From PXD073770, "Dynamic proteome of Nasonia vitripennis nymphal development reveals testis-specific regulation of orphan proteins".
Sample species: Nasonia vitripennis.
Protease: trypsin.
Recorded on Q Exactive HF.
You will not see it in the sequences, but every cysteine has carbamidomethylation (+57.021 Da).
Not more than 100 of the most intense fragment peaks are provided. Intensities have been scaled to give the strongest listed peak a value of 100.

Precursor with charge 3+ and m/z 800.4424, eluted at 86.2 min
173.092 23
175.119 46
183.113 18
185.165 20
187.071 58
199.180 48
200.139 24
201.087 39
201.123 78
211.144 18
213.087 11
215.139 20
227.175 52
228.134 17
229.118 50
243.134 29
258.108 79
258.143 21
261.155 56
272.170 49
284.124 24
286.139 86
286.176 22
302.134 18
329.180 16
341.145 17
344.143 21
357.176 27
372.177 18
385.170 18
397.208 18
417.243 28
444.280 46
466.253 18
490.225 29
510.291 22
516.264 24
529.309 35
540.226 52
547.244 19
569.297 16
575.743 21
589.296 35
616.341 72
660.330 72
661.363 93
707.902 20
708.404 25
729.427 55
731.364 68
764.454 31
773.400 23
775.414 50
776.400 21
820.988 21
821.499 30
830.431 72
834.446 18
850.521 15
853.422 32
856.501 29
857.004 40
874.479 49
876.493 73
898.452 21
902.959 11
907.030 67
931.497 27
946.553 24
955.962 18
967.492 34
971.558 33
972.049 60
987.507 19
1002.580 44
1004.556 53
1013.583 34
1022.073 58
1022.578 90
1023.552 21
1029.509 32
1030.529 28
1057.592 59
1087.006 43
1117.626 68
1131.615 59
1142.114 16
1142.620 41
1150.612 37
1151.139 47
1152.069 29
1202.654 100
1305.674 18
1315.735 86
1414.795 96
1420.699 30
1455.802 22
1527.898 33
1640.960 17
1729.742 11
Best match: VGEATETALIVLAEKVNPFGVNK 99%
Precursor error: -2.3 ppm
Backbone bonds with an ion: 18 of 22
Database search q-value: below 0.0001
Protein: Calcium-transporting ATPase (100113791, A0A7M7T782)
Location: 437-459
Organism: Nasonia vitripennis
Measured neutral mass: 2398.305 Da
Assignments: 261.16 y2+ +NK; 417.24 y4+ +GV; 661.36 y6+ +PF; 775.41 y7+ +N; 874.48 y8+ +V; 1002.58 y9+ +K; 1131.62 y10+ +E; 1202.65 y11+ +A; 1315.74 y12+ +L; 1414.80 y13+ +V; 707.90 y13++; 1527.90 y14+ +I; 764.45 y14++; 1640.96 y15+ +L; 820.99 y15++; 856.50 y16++ +A; 907.03 y17++ +T; 971.56 y18++ +E; 1022.07 y19++ +T; 1057.59 y20++ +A; 1150.61 y22++ +GE; 286.14 b3+ +VGE; 357.18 b4+ +A; 1013.58 y19-NH3++; 1142.11 y22-NH3++; 967.49 b10-H2O+; 258.14 a3+; 329.18 a4+; 258.11 internal-GEA; 284.12 internal-EAT-H2O; 286.18 internal-TAL; 302.13 internal-EAT; 708.40 y13++ isotope; 857.00 y16++ isotope; 1022.58 y19++ isotope; 1142.62 y22-NH3++ isotope
Probably mixed in: VAM[Oxidation]QDATAQM[Oxidation]AMLQFISSGLPR (3+, m/z 800.06): 175.12 y1+; 272.17 y2+; 529.31 y5+; 616.34 y6+; 729.43 y7+; 876.49 y8+; 1004.56 y9+; 1117.63 y10+